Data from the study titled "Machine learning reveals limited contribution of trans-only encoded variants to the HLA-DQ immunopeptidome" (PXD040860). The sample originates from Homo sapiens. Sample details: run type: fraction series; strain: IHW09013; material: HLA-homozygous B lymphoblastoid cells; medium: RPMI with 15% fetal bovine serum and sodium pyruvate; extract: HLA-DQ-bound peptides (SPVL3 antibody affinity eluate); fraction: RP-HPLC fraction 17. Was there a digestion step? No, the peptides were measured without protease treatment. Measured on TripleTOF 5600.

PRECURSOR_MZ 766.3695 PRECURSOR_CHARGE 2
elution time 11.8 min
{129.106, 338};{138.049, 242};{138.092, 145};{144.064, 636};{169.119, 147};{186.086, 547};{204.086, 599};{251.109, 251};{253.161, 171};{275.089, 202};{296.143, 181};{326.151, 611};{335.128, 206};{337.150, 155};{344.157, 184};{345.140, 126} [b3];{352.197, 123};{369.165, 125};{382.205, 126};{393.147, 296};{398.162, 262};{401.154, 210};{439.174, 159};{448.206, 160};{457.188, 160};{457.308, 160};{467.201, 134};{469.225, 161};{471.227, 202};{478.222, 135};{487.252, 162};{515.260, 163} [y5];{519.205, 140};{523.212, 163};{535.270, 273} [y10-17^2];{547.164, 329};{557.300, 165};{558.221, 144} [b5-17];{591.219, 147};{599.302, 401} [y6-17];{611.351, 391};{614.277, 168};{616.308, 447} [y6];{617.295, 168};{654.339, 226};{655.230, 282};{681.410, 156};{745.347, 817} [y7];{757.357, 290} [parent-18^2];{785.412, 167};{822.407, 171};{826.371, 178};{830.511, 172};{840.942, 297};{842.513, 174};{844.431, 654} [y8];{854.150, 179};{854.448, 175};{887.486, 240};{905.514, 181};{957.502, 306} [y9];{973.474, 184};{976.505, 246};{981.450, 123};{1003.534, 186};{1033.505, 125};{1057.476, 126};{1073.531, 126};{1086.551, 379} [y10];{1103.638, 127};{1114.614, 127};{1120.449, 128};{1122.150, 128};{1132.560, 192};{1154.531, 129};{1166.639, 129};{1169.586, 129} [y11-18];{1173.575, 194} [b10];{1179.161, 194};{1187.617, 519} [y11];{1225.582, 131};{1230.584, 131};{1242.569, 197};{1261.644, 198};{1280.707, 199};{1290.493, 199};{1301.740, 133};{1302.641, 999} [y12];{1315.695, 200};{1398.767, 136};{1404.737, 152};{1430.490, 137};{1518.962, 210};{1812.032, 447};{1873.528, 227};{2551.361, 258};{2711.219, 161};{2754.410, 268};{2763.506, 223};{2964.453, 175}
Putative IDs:
- TQDTELVETRPAGD	99%
Mods: none; Intensity explained: 25%; Neutral mass: 1530.724 Da